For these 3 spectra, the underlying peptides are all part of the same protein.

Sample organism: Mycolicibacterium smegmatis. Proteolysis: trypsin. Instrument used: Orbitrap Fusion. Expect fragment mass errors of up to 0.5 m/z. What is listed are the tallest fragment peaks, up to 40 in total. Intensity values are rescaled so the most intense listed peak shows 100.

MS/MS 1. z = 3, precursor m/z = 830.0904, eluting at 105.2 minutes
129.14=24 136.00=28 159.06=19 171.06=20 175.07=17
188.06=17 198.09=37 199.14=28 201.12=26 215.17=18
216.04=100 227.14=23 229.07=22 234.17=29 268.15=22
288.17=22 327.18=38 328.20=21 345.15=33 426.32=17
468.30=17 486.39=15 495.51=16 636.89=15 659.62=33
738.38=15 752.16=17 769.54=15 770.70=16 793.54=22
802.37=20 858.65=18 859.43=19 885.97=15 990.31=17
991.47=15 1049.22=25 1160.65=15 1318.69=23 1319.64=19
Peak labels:
m/z 234.17: y2
m/z 738.38: y6
m/z 1160.65: y10
m/z 1318.69: y12
m/z 659.62: y12^2
m/z 752.16: y14^2
m/z 802.37: y15^2
m/z 859.43: y16^2
m/z 216.04: b2
m/z 345.15: b3
m/z 129.14: y1-H2O
m/z 793.54: y15-H2O^2
m/z 198.09: b2-H2O
m/z 327.18: b3-H2O
m/z 426.32: b4-H2O
m/z 188.06: a2
m/z 1319.64: y12 M+1
Interpretation: NTEVQSIITALGTGIHDEFDISK - 99%

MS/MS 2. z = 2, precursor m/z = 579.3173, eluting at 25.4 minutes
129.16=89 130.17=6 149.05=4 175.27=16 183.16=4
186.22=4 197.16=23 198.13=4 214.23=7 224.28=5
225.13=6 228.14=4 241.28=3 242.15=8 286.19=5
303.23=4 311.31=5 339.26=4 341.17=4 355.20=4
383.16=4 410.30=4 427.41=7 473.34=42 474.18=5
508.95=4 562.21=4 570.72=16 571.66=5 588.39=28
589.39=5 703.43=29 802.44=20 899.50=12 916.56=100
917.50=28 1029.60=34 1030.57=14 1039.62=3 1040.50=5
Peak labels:
m/z 175.27: y1
m/z 303.23: y2
m/z 473.34: y4
m/z 588.39: y5
m/z 703.43: y6
m/z 802.44: y7
m/z 916.56: y8
m/z 1029.60: y9
m/z 242.15: b2
m/z 899.50: y8-NH3
m/z 224.28: b2-H2O
m/z 225.13: b2-NH3
m/z 339.26: b3-NH3
m/z 214.23: a2
m/z 427.41: a4
m/z 570.72: parent-H2O^2
m/z 474.18: y4 M+1
m/z 589.39: y5 M+1
m/z 917.50: y8 M+1
m/z 1030.57: y9 M+1
Interpretation: KINVDDGIQR - 99%

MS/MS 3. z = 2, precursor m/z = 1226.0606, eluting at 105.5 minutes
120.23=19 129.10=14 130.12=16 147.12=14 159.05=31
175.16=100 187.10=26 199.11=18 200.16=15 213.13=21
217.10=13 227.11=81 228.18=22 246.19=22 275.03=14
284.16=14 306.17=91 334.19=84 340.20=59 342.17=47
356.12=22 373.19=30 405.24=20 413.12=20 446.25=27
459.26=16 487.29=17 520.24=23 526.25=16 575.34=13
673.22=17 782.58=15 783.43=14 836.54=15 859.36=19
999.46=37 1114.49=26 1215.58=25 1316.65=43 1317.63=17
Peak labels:
m/z 175.16: y1
m/z 246.19: y2
m/z 446.25: y4
m/z 575.34: y5
m/z 836.54: y7
m/z 999.46: y8
m/z 1114.49: y9
m/z 1215.58: y10
m/z 1316.65: y11
m/z 334.19: b2
m/z 405.24: b3
m/z 520.24: b4
m/z 859.36: b7
m/z 306.17: a2
m/z 159.05: W immonium
m/z 1317.63: y11 M+1
Interpretation: FWADPEIFETTDYNFETVAR - 99%

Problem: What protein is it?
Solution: DNA gyrase subunit B (gyrB, A0QNE0).

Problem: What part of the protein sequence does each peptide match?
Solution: FWADPEIFETTDYNFETVAR (173-192), NTEVQSIITALGTGIHDEFDISK (499-521), KINVDDGIQR (600-609).

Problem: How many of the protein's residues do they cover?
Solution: They cover 8% of the protein, 53 of its 675 residues.